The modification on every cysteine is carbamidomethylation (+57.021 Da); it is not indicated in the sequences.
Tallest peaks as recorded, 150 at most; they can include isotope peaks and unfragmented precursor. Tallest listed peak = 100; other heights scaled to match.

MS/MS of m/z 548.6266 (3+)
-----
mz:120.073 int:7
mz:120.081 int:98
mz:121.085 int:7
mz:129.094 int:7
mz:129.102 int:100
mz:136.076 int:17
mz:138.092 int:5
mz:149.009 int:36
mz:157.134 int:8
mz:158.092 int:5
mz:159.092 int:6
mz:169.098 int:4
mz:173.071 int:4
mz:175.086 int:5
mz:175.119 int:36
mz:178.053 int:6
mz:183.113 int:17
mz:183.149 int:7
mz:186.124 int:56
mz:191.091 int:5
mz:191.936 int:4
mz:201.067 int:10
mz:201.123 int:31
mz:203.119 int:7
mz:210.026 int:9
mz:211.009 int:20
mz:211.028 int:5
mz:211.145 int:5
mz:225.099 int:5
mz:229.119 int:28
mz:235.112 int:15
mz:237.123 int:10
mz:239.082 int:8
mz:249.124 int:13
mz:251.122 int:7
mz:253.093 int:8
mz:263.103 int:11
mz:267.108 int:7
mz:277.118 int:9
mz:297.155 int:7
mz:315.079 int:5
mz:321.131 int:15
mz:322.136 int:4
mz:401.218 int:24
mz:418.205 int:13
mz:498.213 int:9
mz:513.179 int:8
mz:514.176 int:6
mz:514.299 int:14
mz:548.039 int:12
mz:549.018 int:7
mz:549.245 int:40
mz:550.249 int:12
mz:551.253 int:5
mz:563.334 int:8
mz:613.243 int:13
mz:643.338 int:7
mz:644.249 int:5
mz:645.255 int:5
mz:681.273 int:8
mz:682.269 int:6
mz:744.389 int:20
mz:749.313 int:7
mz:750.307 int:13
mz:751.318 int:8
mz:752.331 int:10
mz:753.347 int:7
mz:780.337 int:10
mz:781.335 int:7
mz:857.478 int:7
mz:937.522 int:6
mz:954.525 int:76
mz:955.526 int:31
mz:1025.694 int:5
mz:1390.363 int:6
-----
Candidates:
1. LDFEGKPLTELPER - confident, 99%
Monoisotopic mass: 1642.8566 Da | Precursor mass error: +0.8 ppm | Matched intensity: 35% | Bond coverage: 8 of 13 | Protein match: Uncharacterized protein (LtaPh_3662100, A0A640KXH3) | Species: Leishmania tarentolae | Neutral mass: 1642.858 Da
Peak annotations:
- y1+, 175.119
- y3+, 401.218
- y4+, 514.299
- y5+, 643.338
- y6+, 744.389
- y7+, 857.478
- y8+, 954.525
- b2+, 229.119
- y1-NH3+, 158.092
- a2+, 201.123
- imm F, 120.081
- imm F isotope, 121.085
- y8+ isotope, 955.526

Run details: The study covers Leishmania tarentolae and Trypanosoma cruzi cruzi. For digestion, trypsin was used. MS instrument: Q Exactive.